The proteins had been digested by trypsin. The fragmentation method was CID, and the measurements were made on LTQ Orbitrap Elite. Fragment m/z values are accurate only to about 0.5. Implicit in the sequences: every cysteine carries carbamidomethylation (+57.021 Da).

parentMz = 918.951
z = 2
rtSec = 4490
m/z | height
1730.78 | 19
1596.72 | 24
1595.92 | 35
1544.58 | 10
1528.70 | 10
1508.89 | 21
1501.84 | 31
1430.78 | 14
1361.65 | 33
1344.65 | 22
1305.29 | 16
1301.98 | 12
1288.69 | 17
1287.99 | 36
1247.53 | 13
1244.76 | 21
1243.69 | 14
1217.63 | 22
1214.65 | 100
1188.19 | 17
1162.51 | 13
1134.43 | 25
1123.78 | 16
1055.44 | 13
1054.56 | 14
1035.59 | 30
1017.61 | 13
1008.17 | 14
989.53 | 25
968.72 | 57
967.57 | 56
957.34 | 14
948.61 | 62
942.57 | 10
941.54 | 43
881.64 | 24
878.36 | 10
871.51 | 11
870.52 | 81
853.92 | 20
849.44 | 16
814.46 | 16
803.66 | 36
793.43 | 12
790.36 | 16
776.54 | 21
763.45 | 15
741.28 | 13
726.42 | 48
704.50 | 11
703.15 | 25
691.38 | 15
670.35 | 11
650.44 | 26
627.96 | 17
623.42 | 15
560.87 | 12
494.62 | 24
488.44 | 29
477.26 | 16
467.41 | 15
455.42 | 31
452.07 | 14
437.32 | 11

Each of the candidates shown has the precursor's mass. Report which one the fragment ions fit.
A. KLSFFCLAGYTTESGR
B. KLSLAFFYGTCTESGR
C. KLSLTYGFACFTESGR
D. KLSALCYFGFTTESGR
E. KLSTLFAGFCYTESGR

Answer: A
The number of matched b and y ions is 12 for A, 4 for B, 6 for C, 6 for D and 5 for E.

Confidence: 99%
Peak annotations:
b5 623.42
y6 650.44
b14++ 803.66
y8 870.52
y8 M+1 871.51
y9 941.54
y9 M+1 942.57
b8 967.57
y10 1054.56
y11 1214.65
b11 1288.69
y12-NH3 1344.65
y12 1361.65
b13-NH3 1501.84
y13 1508.89
y14 1595.92
y14 M+1 1596.72